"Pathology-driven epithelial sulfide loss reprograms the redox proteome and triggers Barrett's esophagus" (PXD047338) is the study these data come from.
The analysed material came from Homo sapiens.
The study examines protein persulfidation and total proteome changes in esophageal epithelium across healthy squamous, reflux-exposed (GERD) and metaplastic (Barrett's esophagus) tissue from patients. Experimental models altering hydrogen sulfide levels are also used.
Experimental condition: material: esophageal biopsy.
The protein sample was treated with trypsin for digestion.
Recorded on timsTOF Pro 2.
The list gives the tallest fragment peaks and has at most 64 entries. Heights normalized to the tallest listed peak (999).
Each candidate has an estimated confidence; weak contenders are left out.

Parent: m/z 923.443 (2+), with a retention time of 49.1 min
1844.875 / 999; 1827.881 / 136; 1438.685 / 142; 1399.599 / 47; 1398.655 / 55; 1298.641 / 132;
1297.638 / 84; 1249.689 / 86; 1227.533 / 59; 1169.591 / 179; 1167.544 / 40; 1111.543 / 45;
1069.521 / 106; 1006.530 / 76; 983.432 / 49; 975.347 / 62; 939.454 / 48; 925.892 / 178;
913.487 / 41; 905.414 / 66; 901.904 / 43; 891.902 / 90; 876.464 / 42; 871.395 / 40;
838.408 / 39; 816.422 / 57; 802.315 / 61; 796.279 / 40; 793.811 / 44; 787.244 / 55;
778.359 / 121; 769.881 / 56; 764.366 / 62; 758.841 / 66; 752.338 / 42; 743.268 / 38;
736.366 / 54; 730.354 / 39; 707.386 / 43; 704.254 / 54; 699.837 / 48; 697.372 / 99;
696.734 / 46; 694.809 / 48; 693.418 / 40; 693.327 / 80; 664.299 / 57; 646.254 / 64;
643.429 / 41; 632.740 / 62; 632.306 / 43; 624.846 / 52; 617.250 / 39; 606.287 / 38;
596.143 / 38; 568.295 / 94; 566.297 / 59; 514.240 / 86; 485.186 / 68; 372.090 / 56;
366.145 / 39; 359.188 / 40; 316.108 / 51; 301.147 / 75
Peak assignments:
y11 1169.591
y13 +GA 1297.638
y14 +T 1398.655
y14++ 699.837
b3 +ATQ 301.147
b6 +FTG 606.287
b8 +AT 778.359
y8-CH4SO 876.464
y15-H2O++ 764.366
y13 13C 1298.641
Rank 1: ATQFTGATGAIM[Oxidation]TTETTK
Certainty: probable, 90%
Modifications: oxidation on M12
Chemical formula: C77H128N20O30S
Calculated monoisotopic mass: 1844.8826 Da
Matched intensity: 16%
Cleavages seen: 6 of 17
Measured neutral mass: 1844.871 Da
Order taken from the database: A1-Q3, G9-K18